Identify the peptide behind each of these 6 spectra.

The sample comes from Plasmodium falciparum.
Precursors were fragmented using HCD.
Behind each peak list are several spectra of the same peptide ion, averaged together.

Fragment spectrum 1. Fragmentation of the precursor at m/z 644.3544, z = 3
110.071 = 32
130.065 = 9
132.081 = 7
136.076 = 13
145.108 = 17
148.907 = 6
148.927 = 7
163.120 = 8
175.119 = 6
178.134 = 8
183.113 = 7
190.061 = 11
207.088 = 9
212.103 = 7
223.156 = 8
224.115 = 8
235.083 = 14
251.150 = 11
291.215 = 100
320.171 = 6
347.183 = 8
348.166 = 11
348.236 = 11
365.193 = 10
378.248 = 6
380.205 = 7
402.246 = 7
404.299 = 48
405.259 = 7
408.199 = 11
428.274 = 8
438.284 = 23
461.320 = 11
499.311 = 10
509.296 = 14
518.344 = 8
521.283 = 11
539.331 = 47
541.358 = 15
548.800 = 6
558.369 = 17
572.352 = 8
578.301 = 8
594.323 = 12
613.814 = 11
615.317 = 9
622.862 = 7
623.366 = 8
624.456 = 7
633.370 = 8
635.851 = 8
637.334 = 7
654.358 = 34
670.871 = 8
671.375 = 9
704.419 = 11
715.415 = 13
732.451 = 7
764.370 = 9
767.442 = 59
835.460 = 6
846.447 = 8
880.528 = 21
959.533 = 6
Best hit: (itraq4)-TLLNEMIHMYHLK(itraq4)
ID confidence: 0.99
Molecular formula: C82[13C]6H143N21[15N]2O21S2
Peak labels: {"y1": 291.215, "y2": 404.299, "imm(H)": 110.071, "tag ion": 145.108, "y3": 541.358, "imm(Y)": 136.076, "b5": 715.415, "y4": 704.419, "b6": 846.447, "b7": 959.533, "b8++": 548.800, "y5": 835.460}

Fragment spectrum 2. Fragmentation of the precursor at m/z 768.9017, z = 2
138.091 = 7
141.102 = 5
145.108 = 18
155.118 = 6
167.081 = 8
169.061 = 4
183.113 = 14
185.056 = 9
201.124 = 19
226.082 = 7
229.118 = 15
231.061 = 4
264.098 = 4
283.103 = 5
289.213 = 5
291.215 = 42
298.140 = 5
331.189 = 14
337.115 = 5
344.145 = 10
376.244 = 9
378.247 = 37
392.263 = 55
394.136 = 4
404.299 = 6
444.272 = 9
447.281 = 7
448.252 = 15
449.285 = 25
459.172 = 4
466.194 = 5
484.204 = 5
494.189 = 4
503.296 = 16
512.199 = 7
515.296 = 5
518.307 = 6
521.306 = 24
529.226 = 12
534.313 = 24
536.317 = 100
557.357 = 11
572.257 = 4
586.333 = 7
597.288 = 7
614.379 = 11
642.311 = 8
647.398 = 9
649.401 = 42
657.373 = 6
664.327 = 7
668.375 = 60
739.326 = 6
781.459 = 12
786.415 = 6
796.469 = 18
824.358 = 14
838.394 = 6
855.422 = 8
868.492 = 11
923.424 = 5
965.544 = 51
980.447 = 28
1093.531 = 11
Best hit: (itraq4)-WILGVC(cam)SESVSR
ID confidence: 0.90
Molecular formula: C64[13C]3H109N18[15N]O20S
Peak labels: {"y9": 980.447, "tag ion": 145.108, "y4": 448.252, "b1": 331.189, "y7": 824.358, "y10": 1093.531, "b4": 614.379, "b3": 557.357, "b2": 444.272, "y6": 664.327, "y8": 923.424}

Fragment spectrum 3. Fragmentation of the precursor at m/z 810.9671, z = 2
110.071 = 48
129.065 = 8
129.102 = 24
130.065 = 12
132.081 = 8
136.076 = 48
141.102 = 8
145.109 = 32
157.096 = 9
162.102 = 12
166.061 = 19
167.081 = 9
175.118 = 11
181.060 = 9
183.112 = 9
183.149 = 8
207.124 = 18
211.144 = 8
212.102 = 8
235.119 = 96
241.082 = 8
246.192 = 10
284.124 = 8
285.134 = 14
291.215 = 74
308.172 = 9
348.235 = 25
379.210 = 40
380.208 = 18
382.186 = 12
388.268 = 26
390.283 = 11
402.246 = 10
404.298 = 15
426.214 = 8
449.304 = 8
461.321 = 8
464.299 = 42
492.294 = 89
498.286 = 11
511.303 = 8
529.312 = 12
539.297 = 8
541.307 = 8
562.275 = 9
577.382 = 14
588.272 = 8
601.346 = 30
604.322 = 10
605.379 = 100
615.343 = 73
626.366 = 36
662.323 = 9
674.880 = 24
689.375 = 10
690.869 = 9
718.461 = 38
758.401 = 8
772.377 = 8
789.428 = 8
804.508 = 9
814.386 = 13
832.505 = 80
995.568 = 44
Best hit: (itraq4)-YAILLNYPHFLL
ID confidence: 0.99
Molecular formula: C79[13C]3H121N16[15N]O17
Peak labels: {"b4": 605.379, "internal-PH": 235.119, "b3": 492.294, "b6": 832.505, "b9++": 615.343, "imm(Y)": 136.076, "imm(H)": 110.071, "b7": 995.568, "a3": 464.299, "b2": 379.210, "b5": 718.461, "y5": 626.366, "tag ion": 145.109, "internal-PH-CO": 207.124, "b2 13C": 380.208, "internal-HF": 285.134, "a4": 577.382, "y4": 529.312, "internal-PHF": 382.186, "b1": 308.172, "a6": 804.508, "y4-H2O": 511.303, "y6": 789.428}

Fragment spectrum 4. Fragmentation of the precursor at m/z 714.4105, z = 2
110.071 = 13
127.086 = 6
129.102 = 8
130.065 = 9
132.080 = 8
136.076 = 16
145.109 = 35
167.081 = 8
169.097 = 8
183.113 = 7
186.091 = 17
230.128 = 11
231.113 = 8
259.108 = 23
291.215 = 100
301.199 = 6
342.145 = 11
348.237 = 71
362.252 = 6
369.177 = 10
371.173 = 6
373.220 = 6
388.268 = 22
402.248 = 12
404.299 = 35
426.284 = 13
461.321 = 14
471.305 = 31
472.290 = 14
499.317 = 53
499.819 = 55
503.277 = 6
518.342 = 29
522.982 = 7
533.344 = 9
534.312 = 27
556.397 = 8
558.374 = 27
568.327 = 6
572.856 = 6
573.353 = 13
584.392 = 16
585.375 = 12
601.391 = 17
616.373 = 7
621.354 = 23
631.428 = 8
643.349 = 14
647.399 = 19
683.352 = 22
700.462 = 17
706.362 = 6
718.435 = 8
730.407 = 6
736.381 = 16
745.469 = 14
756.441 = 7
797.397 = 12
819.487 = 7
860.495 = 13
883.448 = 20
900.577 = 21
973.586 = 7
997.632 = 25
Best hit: (itraq4)-YFLDNLNIK(itraq4)
ID confidence: 0.99
Molecular formula: C62[13C]6H106N14[15N]2O17
Peak labels: {"y1": 291.215, "y2": 404.299, "tag ion": 145.109, "y3": 518.342, "b4": 683.352, "imm(Y)": 136.076, "y5": 745.469, "y6": 860.495, "b5": 797.397, "y4": 631.428, "y7": 973.586, "b3": 568.327}

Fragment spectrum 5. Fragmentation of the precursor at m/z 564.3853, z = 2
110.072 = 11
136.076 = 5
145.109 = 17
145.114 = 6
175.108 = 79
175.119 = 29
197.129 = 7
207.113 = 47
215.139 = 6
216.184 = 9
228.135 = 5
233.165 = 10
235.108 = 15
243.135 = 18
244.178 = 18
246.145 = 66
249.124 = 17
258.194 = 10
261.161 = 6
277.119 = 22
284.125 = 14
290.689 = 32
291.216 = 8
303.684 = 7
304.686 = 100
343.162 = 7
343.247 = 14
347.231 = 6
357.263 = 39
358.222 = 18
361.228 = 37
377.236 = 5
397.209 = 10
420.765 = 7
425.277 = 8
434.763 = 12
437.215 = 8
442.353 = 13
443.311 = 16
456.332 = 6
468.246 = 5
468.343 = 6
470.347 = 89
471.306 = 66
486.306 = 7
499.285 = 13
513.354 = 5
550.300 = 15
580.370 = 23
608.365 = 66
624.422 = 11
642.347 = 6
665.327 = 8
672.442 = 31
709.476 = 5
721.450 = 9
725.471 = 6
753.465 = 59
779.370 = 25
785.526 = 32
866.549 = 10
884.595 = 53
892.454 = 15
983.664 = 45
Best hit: (itraq4)-VVLGLTLLR
ID confidence: 0.99
Molecular formula: C50[13C]3H98N13[15N]O12
Peak labels: {"y8": 884.595, "y7": 785.526, "y6": 672.442, "y1": 175.119, "b1": 244.178, "tag ion": 145.109, "b2": 343.247, "a1": 216.184, "b3": 456.332, "b6-H2O": 709.476, "b4": 513.354}

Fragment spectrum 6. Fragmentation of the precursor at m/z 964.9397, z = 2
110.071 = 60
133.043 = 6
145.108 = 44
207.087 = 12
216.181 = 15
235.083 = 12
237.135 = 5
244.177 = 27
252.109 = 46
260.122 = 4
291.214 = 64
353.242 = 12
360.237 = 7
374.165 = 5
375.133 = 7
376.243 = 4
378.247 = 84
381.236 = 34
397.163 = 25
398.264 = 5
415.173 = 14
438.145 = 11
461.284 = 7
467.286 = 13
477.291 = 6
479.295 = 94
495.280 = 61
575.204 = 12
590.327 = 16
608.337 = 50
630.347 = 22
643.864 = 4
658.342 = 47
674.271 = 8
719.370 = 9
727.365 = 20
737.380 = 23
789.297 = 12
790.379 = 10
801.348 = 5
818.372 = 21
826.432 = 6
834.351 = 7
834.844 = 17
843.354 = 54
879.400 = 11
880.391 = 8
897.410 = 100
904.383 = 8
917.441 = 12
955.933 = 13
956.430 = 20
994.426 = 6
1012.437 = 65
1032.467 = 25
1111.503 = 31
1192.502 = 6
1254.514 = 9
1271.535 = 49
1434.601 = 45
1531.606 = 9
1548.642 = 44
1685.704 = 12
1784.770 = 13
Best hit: (itraq4)-VHNYC(cam)VDC(cam)EETSK(itraq4)
ID confidence: 0.99
Molecular formula: C74[13C]6H125N21[15N]2O28S2
Peak labels: {"y6": 897.410, "y3": 479.295, "y2": 378.247, "y7": 1012.437, "y1": 291.214, "b3": 495.280, "imm(H)": 110.071, "y12++": 843.354, "y4": 608.337, "y9": 1271.535, "b4": 658.342, "internal-HN": 252.109, "y10": 1434.601, "y11": 1548.642, "tag ion": 145.108, "b2": 381.236, "y8": 1111.503, "b1": 244.177, "b7": 1032.467, "y5": 737.380, "a4": 630.347, "b5": 818.372, "precursor-NH3++": 956.430, "y12-NH3++": 834.844, "y4-H2O": 590.327, "a1": 216.181, "internal-HNY": 415.173, "a3": 467.286, "precursor-H2O++": 955.933, "y12": 1685.704, "a2": 353.242, "internal-HNYC(cam)": 575.204, "b6": 917.441, "internal-NYC(cam)": 438.145, "y6-H2O": 879.400, "a5": 790.379, "y5-H2O": 719.370, "y11-NH3": 1531.606, "y9-NH3": 1254.514, "y6-NH3": 880.391, "internal-C(cam)VD": 375.133, "y12-H2O++": 834.351, "y2-H2O": 360.237, "y3-H2O": 461.284, "y7-H2O": 994.426, "b8": 1192.502, "imm(C(cam))": 133.043, "b5-NH3": 801.348}